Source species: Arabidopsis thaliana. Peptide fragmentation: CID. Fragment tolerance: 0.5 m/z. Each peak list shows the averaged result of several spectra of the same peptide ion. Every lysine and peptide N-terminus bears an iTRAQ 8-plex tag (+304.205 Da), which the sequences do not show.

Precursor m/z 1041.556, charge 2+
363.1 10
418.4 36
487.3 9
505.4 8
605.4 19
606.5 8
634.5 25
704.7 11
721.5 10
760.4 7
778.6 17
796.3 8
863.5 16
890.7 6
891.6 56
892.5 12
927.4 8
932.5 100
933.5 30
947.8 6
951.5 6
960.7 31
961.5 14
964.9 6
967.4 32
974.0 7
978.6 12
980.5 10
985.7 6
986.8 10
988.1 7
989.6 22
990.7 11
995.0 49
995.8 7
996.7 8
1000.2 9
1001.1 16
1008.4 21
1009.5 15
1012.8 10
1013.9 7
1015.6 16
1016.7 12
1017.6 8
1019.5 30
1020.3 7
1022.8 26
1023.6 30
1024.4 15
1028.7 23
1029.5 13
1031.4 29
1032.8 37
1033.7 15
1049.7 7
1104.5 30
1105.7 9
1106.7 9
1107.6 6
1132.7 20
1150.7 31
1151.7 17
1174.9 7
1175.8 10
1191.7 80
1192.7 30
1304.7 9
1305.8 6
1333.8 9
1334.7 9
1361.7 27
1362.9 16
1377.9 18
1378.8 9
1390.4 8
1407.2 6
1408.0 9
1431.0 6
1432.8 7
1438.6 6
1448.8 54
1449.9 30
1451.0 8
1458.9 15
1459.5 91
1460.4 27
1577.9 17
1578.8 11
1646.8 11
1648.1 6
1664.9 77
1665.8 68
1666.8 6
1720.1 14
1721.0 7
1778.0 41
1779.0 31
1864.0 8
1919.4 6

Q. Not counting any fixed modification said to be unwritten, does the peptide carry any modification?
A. The answer is no.

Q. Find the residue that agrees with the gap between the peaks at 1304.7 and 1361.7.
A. With a residue mass of 57.0, glycine (G) matches the gap of 57.0.

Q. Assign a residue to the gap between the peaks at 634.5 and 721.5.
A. The gap comes to 87.0. The residue that fits is serine (S), residue mass 87.0.

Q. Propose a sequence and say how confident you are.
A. ISESGLSATPMVLESTR
Reliability: 99%

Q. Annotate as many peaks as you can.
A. y8 (932.5), y11 (1191.7), y16 (1664.9), y16 13C (1665.8), b6 (891.6), y14 (1448.8), prec-H2O 2+ (1032.8), b1 (418.4), b9 (1150.7), b7-H2O (960.7), y8 13C (933.5), y10 (1104.5), y11 13C (1192.7), y14 13C (1449.9), y13 (1361.7), b3 (634.5), b9-H2O (1132.7), y5 (605.4), b5 (778.6), b9 13C (1151.7), y15 (1577.9), y9-H2O (1015.6), y13 13C (1362.9), b7-H2O 13C (961.5), b6 13C (892.5), b7 (978.6), y9-H2O 13C (1016.7), y15 13C (1578.8), y3 (363.1), b4 (721.5), b2-H2O (487.3), y12 (1304.7), b11 (1378.8), y10 13C (1105.7), y5 13C (606.5), b2 (505.4), b5-H2O (760.4), b8 (1049.7), y12 13C (1305.8)

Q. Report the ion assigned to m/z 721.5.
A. The peak at m/z 721.5 is the ion b4, which here means the first 4 residues (ISES), charge 1+.

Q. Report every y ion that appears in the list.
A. y3, y5, y8, y10, y11, y12, y13, y14, y15 and y16.

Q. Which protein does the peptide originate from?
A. Protein disulfide isomerase pTAC5, chloroplastic (PTAC5, A1A6M1), residues 127 to 143.